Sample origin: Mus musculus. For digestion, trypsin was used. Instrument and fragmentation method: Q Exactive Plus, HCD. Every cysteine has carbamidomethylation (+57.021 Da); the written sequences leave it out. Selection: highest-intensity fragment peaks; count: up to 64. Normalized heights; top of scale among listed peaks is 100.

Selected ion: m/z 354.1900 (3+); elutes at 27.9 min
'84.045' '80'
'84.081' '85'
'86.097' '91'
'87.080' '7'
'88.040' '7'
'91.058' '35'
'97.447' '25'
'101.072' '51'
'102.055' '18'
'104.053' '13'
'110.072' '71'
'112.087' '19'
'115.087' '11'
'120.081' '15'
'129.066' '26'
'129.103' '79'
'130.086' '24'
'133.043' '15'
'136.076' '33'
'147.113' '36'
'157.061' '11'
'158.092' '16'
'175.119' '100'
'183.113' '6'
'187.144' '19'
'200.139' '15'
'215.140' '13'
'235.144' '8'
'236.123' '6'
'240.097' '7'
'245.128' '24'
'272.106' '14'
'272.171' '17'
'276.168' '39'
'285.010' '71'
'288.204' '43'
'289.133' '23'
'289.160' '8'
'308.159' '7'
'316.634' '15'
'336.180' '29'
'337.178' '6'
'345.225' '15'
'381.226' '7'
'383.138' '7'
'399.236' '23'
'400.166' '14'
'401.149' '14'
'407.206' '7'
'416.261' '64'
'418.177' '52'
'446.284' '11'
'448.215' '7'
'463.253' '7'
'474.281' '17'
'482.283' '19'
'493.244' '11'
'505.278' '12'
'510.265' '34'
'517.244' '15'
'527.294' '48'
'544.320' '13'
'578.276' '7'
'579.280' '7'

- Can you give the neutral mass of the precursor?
  That works out to 1059.548 Da: (m/z − 1.00728) × 3.

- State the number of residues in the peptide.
  Peptide length = 8 residues.

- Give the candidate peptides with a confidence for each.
  CKEVQQIR - very high, 99%

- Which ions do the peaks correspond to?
  Imm-E-H2O 84.045; Imm-K-NH3 84.081; Imm-L/I 86.097; Imm-Q 101.072; Imm-E 102.055; Imm-R-NH3 112.087; a1+ 133.043; y1-NH3+ 158.092; y1+ 175.119; b2-NH3+ 272.106; y2+ 288.204; b2+ 289.133; y3-NH3+ 399.236; b3-H2O+ 400.166; b3-NH3+ 401.149; y3+ 416.261; b3+ 418.177; b4+ 517.244; y4-NH3+ 527.294; y4+ 544.320

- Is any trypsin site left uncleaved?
  Yes, 1: after K2.

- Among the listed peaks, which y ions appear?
  y1, y2, y3 and y4.

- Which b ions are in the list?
  b2, b3 and b4.